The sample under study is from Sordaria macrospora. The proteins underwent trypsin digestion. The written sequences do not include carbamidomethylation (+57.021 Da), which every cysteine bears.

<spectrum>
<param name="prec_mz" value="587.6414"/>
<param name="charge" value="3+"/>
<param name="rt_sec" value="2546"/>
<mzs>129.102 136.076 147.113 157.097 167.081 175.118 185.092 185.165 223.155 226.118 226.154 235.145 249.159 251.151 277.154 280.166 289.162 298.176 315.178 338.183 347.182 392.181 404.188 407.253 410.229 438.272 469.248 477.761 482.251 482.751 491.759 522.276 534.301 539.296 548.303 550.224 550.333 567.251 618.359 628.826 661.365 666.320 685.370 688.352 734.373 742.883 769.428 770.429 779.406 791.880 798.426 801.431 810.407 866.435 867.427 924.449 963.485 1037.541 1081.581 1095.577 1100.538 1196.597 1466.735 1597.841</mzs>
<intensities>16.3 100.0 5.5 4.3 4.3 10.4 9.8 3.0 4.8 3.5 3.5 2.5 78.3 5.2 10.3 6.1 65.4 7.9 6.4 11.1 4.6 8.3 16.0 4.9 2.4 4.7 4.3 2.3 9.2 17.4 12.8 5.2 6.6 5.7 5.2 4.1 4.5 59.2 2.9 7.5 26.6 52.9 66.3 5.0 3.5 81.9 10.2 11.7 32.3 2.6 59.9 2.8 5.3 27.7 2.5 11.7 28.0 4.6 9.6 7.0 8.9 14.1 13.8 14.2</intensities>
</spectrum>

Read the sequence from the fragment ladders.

The precursor sits at m/z 587.6414 with charge 3+, so the neutral mass is 1759.902 Da.

The y ions, taken from the C-terminus, build up from water plus a proton (19.018):
y1 175.118: +156.100 = R
y(n) 289.162: +114.044 = possibly N, or G + G
y(n) 404.188: +115.026 = D
y(n) 567.251: +163.063 = Y
y(n) 666.320: +99.069 = V
y(n) 779.406: +113.086 = L/I
y(n) 866.435: +87.029 = S
y(n) 963.485: +97.050 = P
y(n) 1100.538: +137.053 = H
y(n) 1597.841: +497.303 = a gap, left open
The whole peptide (MH+) lies 163.07 above the last y ion, matching Y

The b series goes from the N-terminus, and its starting value is a proton (1.007):
b2 277.154: +276.147 = a mass that would fit L/I + Y
b3 392.181: +115.027 = D
b5 661.365: +269.184 = a mass that would fit L/I + R
b6 798.426: +137.061 = H

Given the precursor mass, the b ion at 277.154 and the y ion at 1597.841 break bonds that are 113.08 apart: L/I

Putting the steps together: YLD[269.184 Da]HPSLVYD[114.044 Da]R. This is not a full sequence. L stands for leucine or isoleucine, which have the same mass.

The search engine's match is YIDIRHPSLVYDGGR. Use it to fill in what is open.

IR weighs 269.185, for the gap of 269.184.
GG weighs 114.043, for the gap of 114.044.
Whole peptide: calculated 1759.901 Da, measured 1759.902.

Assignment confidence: firm
Peak annotations: imm. Y (136.076), y13++ (742.883), a2+ (249.159), y12++ (685.370), y3+ (289.162), b6+ (798.426), y5+ (567.251), y6+ (666.320), y7+ (779.406), y9+ (963.485), y8+ (866.435), b5+ (661.365), b8-H2O++ (482.751), y4+ (404.188), y14+ (1597.841), y13-H2O+ (1466.735), b8++ (491.759), a6+ (770.429), y1+ (175.118), b2+ (277.154), PS internal (185.092), y9++ (482.251), y10+ (1100.538), b3+ (392.181), PSL internal (298.176), y11++ (628.826), PSL-H2O internal (280.166), b9-H2O++ (539.296), DIRH internal (522.276), b9++ (548.303), IRH internal (407.253), PS-H2O internal (167.081), PS-CO internal (157.097), y5-NH3+ (550.224), y13-NH3++ (734.373)